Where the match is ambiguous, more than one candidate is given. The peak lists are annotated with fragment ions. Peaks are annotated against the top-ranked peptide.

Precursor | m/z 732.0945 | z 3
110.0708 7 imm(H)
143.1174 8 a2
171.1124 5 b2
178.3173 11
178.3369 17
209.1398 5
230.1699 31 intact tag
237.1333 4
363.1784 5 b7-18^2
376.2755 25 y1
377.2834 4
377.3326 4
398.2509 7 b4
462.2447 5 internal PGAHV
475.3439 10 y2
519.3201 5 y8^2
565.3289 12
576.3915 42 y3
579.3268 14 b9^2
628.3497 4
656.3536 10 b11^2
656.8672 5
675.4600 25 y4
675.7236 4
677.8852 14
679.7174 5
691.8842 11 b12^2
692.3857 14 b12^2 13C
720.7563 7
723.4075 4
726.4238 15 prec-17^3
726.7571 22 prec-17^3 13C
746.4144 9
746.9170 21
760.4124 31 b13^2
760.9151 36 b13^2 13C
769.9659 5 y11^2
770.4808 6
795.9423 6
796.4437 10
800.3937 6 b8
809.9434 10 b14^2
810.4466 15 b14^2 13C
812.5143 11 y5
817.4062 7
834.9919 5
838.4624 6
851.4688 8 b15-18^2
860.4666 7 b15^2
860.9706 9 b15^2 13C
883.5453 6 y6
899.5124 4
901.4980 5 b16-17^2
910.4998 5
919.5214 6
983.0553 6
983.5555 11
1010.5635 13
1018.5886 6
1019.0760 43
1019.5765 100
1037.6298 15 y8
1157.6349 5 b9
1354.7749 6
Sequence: AVAREESGK[TMT6plex]PGAHVTVK[TMT6plex]
Conf.: 99%
Elemental formula: C90[13C]8H166N26[15N]2O28 | Calculated monoisotopic mass: 2193.2635 Da | Precursor error: -0.9 ppm | Intensity explained: 53% | Bond coverage: 11 of 16 | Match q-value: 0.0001 | Protein match: Heterogeneous nuclear ribonucleoproteins A2/B1 (HNRNPA2B1, P22626) | Residues whose order the peaks leave open: A1-V2, A3-R4, S7-G8, P10-G11

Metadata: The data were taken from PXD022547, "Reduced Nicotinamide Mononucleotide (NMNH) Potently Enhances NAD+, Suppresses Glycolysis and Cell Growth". Origin (species): Homo sapiens. The sample: material: cultured cells. The sample was digested using trypsin. MS2 spectra: HCD, acquired on Orbitrap Fusion Lumos.